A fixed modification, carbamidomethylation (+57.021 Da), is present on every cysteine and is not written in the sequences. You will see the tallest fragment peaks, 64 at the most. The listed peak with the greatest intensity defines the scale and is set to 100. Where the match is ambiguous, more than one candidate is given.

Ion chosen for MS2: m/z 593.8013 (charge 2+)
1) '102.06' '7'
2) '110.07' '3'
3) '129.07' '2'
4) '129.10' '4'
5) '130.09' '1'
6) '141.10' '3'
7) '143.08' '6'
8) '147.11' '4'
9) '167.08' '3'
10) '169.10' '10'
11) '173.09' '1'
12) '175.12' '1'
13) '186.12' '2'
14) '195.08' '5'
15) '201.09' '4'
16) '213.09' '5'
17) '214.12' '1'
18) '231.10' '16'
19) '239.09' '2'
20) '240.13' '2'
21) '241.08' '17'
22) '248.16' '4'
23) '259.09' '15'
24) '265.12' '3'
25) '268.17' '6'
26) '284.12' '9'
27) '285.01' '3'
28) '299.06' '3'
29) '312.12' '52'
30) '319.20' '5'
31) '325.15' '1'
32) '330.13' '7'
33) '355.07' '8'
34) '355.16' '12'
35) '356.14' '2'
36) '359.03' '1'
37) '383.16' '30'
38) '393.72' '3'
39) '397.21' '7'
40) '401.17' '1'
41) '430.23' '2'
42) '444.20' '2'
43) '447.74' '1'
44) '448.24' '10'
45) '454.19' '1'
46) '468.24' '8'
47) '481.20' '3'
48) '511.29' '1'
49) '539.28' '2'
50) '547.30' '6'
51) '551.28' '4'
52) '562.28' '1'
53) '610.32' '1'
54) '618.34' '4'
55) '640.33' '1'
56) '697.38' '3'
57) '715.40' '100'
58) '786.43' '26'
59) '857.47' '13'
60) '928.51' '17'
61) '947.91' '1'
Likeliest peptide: EEAAAPAVEATK
Posterior probability: 99%
Other contenders: none found
PTMs: none
Elemental formula: C50H83N13O20
Calculated mass: 1185.5877 Da
Precursor error: +0.3 ppm
Bond coverage: 10 of 11
Species: Danio rerio
Measured neutral mass: 1185.588 Da
Order not shown by the fragments: none
Matched peaks: 715.40 y7; 312.12 b3-H2O; 383.16 b4-H2O; 786.43 y8; 928.51 y10; 241.08 b2-H2O; 231.10 a2; 259.09 b2; 857.47 y9; 448.24 y4; 169.10 int AP; 468.24 int PAVEA; 330.13 b3; 397.21 int PAVE; 102.06 a1; 547.30 y5; 268.17 int PAV; 143.08 int AA; 319.20 y3; 129.10 y1-H2O; 147.11 y1; 201.09 int EA; 618.34 y6; 248.16 y2; 697.38 y7-H2O; 141.10 int AP-CO; 393.72 y8 2+; 430.23 y4-H2O; 240.13 int AAP; 130.09 y1-NH3; 173.09 int AT; 214.12 int AAA; 401.17 b4

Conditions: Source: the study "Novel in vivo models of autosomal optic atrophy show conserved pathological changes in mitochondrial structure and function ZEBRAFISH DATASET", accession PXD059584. Species of origin: Danio rerio. Sample conditions: material: larval heads. Protein cleavage by trypsin. The mass spectrometer was Q Exactive. Where isotope peaks gave a fragment's charge, it was converted to its singly charged m/z.